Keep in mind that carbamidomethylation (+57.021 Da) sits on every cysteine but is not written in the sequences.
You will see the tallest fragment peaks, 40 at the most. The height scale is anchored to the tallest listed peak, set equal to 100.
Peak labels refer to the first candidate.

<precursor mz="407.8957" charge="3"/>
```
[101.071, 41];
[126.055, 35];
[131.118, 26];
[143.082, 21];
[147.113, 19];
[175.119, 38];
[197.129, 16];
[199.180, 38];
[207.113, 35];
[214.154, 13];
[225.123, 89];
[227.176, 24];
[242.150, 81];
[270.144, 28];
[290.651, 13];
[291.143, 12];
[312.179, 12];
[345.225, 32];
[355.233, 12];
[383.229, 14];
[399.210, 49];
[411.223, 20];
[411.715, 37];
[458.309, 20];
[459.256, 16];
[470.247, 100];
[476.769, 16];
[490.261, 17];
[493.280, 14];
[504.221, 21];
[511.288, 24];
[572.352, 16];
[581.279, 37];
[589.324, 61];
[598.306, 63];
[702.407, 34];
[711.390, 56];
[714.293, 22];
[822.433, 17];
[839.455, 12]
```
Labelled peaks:
- 101.071: immonium Q
- 143.082: a1
- 175.119: y1
- 242.150: a2
- 270.144: b2
- 290.651: y5-18^2
- 291.143: y5-17^2
- 312.179: y2
- 355.233: a3
- 383.229: b3
- 399.210: y3
- 411.223: y7-18^2
- 411.715: y7-17^2
- 470.247: y4
- 476.769: y8^2
- 493.280: b4-18
- 511.288: b4
- 581.279: y5-17
- 598.306: y5
- 711.390: y6
- 839.455: y7
Likeliest peptide: (ac)-QVLQLQASHR
Match confidence: 99%
PTMs: acetylation on the N-terminus; Molecular formula: C52H88N18O16; Theoretical neutral mass: 1220.6626 Da; Matched intensity: 56%; Protein's organism: Homo sapiens; Measured neutral mass: 1220.665 Da; Order taken from the database: Q1-V2

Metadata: Species: Homo sapiens. Proteins were subjected to digestion with trypsin. The spectra were recorded with HCD fragmentation.